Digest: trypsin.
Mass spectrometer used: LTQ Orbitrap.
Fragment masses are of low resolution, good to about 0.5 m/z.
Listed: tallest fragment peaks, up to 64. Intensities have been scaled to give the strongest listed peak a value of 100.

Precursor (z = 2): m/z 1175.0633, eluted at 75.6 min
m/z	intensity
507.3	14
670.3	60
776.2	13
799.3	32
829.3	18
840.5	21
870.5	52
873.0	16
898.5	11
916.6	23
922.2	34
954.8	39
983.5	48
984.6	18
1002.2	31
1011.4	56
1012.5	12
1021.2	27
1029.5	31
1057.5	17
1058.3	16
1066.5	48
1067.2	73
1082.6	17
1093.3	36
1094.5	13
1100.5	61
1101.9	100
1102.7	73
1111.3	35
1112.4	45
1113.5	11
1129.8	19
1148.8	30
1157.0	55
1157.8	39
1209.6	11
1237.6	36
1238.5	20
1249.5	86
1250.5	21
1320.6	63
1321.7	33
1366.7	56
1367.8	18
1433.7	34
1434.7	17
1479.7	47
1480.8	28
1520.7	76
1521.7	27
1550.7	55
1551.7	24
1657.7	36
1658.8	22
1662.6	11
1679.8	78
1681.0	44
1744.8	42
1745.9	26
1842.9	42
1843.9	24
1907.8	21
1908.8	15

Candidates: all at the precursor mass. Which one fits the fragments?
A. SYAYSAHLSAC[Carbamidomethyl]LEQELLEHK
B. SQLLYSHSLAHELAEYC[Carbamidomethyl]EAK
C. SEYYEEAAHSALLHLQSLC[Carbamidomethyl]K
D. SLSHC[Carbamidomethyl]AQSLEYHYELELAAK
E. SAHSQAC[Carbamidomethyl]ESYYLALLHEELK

Answer: B (SQLLYSHSLAHELAEYC[Carbamidomethyl]EAK). Looking at matched b and y ions, we get 1 for A, 33 for B, 7 for C, 4 for D and 2 for E.

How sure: confident
Matched peaks: y4 (507.3), y5 (670.3), y6 (799.3), b7 or y14(2+) (829.3), b15(2+) (840.5), y7 (870.5), y15(2+) (873.0), b8-H2O (898.5), b8 (916.6), y16(2+) (954.8), y8 (983.5), y8+i (984.6), b17(2+) or y17-H2O(2+) (1002.2), y17(2+) or b9-H2O (1011.4), b9 (1029.5), b18(2+) (1066.5), b10-H2O (1082.6), b10 (1100.5), y9 (1112.4), y9+i (1113.5), a11 (1209.6), b11 (1237.6), b11+i (1238.5), y10 (1249.5), y10+i (1250.5), y11 (1320.6), y11+i (1321.7), b12 (1366.7), b12+i (1367.8), y12 (1433.7), y12+i (1434.7), b13 (1479.7), b13+i (1480.8), y13 (1520.7), y13+i (1521.7), b14 (1550.7), b14+i (1551.7), y14 (1657.7), y14+i (1658.8), b15 (1679.8), b15+i (1681.0), y15 (1744.8), y15+i (1745.9), b16 (1842.9), b16+i (1843.9), y16 (1907.8), y16+i (1908.8)